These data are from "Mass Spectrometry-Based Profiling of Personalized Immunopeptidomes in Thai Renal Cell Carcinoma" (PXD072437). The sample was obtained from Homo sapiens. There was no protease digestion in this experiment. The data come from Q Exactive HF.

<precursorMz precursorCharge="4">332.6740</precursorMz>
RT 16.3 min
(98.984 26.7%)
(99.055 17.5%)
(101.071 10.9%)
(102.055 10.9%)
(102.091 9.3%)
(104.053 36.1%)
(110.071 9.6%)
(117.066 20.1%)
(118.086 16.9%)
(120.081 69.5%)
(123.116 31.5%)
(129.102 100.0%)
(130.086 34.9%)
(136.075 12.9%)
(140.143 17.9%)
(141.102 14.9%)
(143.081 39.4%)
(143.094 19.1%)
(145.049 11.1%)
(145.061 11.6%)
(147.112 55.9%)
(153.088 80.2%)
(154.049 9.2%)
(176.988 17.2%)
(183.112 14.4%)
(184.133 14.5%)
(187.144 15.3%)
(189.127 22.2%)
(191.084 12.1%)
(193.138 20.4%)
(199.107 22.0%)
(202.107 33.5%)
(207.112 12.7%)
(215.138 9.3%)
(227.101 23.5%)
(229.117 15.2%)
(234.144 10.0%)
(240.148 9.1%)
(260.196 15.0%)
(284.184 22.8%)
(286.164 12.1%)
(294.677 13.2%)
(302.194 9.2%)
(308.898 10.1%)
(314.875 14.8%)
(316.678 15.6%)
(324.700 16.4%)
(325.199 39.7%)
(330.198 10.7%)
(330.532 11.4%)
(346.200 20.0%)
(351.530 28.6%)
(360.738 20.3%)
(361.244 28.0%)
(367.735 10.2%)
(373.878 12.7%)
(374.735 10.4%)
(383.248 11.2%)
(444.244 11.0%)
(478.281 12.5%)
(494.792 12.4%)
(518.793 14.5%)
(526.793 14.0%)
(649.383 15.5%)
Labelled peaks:
ion	m/z
Imm-E	102.055
Imm-M	104.053
a2	117.066
y1-H2O	129.102
y1-NH3	130.086
Imm-Y	136.075
b2	145.061
y1	147.112
y8+++	351.530
y8-CH4SO++	494.792
y8++	526.793
Top candidate: GSMPELKKYM(+15.99)K, probability 60%; else GSM(+15.99)PELKKYMK, probability 25%
The peaks do not settle the modification site.
Protein's organism: Homo sapiens
Precursor neutral mass: 1326.667 Da